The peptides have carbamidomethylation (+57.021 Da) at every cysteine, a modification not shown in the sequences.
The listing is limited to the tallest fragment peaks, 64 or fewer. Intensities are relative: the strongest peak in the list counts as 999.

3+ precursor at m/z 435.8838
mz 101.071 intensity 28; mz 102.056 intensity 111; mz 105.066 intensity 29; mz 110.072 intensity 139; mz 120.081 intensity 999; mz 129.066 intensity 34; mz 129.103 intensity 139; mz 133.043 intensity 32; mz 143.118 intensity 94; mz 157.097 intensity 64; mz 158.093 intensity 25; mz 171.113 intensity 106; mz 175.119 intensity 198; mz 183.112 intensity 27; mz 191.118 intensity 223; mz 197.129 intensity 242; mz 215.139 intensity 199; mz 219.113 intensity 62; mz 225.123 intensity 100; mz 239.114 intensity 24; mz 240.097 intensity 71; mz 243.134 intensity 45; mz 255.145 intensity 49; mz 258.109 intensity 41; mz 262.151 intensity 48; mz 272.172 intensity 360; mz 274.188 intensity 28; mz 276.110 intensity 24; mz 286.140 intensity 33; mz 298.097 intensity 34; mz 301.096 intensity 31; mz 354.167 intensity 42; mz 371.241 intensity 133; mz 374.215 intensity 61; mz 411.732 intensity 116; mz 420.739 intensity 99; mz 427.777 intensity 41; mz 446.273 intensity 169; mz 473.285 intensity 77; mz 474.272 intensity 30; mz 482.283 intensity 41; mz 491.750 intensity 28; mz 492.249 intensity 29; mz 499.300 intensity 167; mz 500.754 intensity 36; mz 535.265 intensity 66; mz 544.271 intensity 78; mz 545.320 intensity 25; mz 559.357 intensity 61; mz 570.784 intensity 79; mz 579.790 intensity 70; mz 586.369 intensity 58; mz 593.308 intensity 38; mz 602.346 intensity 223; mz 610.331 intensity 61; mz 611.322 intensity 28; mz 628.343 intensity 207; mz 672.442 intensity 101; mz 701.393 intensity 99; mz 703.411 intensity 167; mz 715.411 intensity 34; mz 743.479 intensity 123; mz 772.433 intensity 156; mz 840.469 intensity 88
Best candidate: FASCHTGVGLTR
Match probability: 0.99
Not ruled out: n/a
Precursor mass error: +0.0 ppm; Intensity explained: 55%; Bond coverage: 7 of 11; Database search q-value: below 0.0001; Source protein: HD domain-containing protein (FRAAL3713, Q0RJF6); Protein's organism: Frankia alni; Observed mass: 1304.630 Da; Order taken from the database: T6-V8, G9-T11
Ions assigned:
imm. H	110.072
imm. F	120.081
imm. C(cam)	133.043
internal GL-CO	143.118
y(1)-NH3	158.093
internal GL	171.113
y(1)	175.119
a(2)	191.118
internal LT-H2O	197.129
internal LT	215.139
b(2)	219.113
internal HT	239.114
internal CH	298.097
y(3)-H2O	371.241
y(8)-H2O^2	411.732
y(8)^2	420.739
y(4)	446.273
y(9)-H2O^2	491.750
y(9)-H2O^2 isotope	492.249
y(9)^2	500.754
y(10)-H2O^2	535.265
y(10)^2	544.271
y(11)-H2O^2	570.784
y(11)^2	579.790
y(7)	703.411
y(8)	840.469
Probable second peptide in the scan: VGELVAQR (2+, m/z 436.25): b(2) 157.097, b(3) 286.140, y(3) 374.215, y(4) 473.285, y(5) 586.369, y(6) 715.411, y(7) 772.433

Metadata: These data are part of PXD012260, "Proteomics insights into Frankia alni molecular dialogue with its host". Biological source: Frankia alni ACN14a. Sample details: strain: ACN14a. Enzyme used for proteolysis: trypsin. Analysis was carried out on Q Exactive.